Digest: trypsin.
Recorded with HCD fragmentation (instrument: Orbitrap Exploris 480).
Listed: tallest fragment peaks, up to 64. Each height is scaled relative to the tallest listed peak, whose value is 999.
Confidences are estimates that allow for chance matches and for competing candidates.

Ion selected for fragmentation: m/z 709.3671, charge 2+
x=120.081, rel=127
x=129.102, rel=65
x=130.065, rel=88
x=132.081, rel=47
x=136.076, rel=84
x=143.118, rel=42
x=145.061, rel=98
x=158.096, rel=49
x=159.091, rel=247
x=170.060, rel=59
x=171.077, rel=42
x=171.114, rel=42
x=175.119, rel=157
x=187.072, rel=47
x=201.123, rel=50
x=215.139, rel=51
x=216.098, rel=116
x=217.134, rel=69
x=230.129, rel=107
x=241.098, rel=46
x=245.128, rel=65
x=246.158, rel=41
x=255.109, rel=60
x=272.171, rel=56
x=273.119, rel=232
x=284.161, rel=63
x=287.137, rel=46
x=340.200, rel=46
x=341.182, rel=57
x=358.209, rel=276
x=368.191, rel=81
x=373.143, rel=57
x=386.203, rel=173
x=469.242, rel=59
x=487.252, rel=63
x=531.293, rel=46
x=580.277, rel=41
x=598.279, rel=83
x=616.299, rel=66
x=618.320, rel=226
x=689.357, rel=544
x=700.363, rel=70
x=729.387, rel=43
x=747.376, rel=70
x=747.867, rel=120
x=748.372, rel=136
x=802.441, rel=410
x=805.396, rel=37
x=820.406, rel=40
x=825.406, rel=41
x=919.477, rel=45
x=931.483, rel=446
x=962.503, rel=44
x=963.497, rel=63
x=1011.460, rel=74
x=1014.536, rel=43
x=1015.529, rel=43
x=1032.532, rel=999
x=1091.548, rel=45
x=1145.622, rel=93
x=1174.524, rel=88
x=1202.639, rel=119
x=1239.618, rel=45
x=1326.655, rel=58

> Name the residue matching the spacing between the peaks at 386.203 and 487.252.
The residue matching the gap of 101.049 is threonine (T), residue mass 101.048.

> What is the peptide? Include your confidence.
SGAGLTEIASNLER
Match confidence: near certain

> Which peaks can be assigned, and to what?
y1 at 175.119, y4 at 531.293, y5 at 618.320, y6 at 689.357, y7 at 802.441, y8 at 931.483, y9 at 1032.532, y10 at 1145.622, y11 at 1202.639, b2 at 145.061, b3 at 216.098, b4 at 273.119, b5 at 386.203, b6 at 487.252, b7 at 616.299, y2-17 at 287.137, b4-18 at 255.109, b5-18 at 368.191, b6-18 at 469.242, b7-18 at 598.279, a5 at 358.209, parent-18^2 at 700.363, int GL-28 at 143.118, int GL at 171.114, int LT at 215.139

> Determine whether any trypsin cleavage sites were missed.
Count: 0.

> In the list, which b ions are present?
b2, b3, b4, b5, b6 and b7.

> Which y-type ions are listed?
y1, y4, y5, y6, y7, y8, y9, y10 and y11.